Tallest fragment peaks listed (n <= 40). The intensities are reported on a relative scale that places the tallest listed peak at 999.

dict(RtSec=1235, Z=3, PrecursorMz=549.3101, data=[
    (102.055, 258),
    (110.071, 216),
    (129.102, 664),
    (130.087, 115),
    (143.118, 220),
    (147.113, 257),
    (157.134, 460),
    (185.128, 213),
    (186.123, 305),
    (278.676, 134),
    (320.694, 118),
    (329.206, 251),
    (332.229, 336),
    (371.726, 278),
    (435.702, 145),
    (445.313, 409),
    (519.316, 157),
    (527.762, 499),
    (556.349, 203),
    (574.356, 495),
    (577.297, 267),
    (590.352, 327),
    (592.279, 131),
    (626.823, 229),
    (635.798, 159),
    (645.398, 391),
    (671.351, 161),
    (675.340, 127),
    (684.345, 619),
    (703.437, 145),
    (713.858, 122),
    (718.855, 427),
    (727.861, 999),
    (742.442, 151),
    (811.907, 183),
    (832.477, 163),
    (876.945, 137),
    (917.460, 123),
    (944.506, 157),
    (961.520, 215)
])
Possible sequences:
1) KNKNTVEELASVSVK (0.99)
Molecular formula: C70H124N20O25
Precursor error: +2.3 ppm
Cleavages seen: 7 of 14
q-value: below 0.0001
Protein match: Type I phosphodiesterase/nucleotide pyrophosphatase (Celly_2080, F0REC6)
Position in protein: 30-44
Taxon: Cellulophaga lytica
Precursor neutral mass: 1644.908 Da
Order not fixed by the main ion series: K1-K3, N4-V6, S11-V14
Ions assigned:
m/z 129.10: y1-H2O
m/z 590.35: y6
m/z 186.12: b3²⁺
m/z 102.06: imm E
m/z 147.11: y1
m/z 961.52: y9
m/z 832.48: y8
m/z 519.32: y5
m/z 703.44: y7
m/z 130.09: y1-NH3

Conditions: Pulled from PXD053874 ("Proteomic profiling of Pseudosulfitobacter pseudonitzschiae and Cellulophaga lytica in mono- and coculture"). The study's record names Cellulophaga lytica and Pseudosulfitobacter pseudonitzschiae. Recorded for this sample: material: cells from agar colonies; medium: RMAR agar (1.2% agar). The digest was prepared with trypsin. Spectra were recorded on Orbitrap Exploris 480 using HCD fragmentation.